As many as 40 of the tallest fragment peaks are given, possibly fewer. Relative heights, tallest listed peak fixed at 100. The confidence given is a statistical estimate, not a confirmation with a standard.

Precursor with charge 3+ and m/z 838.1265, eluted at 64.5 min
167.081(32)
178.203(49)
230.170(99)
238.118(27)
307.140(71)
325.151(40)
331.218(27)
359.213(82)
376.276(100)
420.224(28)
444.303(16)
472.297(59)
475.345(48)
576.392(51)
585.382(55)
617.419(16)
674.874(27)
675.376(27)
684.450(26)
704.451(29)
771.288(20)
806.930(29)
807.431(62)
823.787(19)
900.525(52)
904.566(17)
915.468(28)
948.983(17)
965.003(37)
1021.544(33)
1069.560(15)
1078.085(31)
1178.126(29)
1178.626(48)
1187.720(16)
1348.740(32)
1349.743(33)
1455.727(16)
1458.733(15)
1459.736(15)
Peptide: [TMT6plex]-EIIVTDYTPQNLQELQK[TMT6plex] with a sodium ion in place of a proton (+21.982 Da) (unlocalised), probable, 90%
Observed mass: 2511.358 Da
Interpreted peaks:
* 230.170 = cleaved tag
* 331.218 = a1
* 359.213 = b1
* 376.276 = y1
* 444.303 = a2
* 472.297 = b2
* 585.382 = b3
* 617.419 = y3
* 674.874 = y9++
* 675.376 = y9++ 13C
* 684.450 = b4
* 806.930 = y11++
* 900.525 = b6
* 1348.740 = y9
* 1349.743 = y9 13C

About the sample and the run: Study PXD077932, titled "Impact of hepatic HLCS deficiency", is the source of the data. The material is from Mus musculus. Sample conditions: run type: fraction series; material: liver; genotype: Hlcs floxed; time: 24 h fasted; tmt mix: eGFP-injected control and iCre-injected Hlcs liver knockout; fraction: 3. Protein digestion was performed with trypsin. Instrument: Orbitrap Fusion Lumos, HCD.